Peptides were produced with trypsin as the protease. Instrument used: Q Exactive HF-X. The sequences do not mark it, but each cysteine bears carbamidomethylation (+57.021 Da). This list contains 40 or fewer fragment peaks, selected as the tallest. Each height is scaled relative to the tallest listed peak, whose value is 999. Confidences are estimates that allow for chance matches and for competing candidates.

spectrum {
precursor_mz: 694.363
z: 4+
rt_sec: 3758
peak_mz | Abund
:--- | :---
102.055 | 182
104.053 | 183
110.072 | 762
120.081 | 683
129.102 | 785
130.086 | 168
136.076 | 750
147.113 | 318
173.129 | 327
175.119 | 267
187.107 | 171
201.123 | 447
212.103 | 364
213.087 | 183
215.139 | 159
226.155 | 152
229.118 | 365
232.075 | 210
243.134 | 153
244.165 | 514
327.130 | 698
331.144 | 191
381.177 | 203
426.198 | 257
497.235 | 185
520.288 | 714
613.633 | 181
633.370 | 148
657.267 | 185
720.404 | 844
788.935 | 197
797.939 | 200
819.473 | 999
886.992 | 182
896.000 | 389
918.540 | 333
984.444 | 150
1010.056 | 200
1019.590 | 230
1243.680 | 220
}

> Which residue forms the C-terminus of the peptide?
R = arginine.

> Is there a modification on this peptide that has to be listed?
Negative.

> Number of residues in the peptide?
Length: 25 residues.

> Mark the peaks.
immonium H: 110.072
immonium F: 120.081
int(IS-28): 173.129
y1: 175.119
int(VS): 187.107
int(IS): 201.123
b2: 212.103
int(DP): 213.087
int(TI): 215.139
int(LD): 229.118
int(AC): 232.075
b3: 327.130
int(VAC): 331.144
b4: 426.198
b5: 497.235
y4: 520.288
y5: 633.370
b6: 657.267
y6: 720.404
y14-18^2: 788.935
y14^2: 797.939
y7: 819.473
y16-18^2: 886.992
y16^2: 896.000
y8: 918.540
b9: 984.444
y18^2: 1010.056
y9: 1019.590
y11: 1243.680

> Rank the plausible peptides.
PNDVACVLDPVHTISHTVVSLPTFR, 99%

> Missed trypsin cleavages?
Zero.

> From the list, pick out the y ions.
y1, y4, y5, y6, y7, y8, y9, y11, y14, y16 and y18.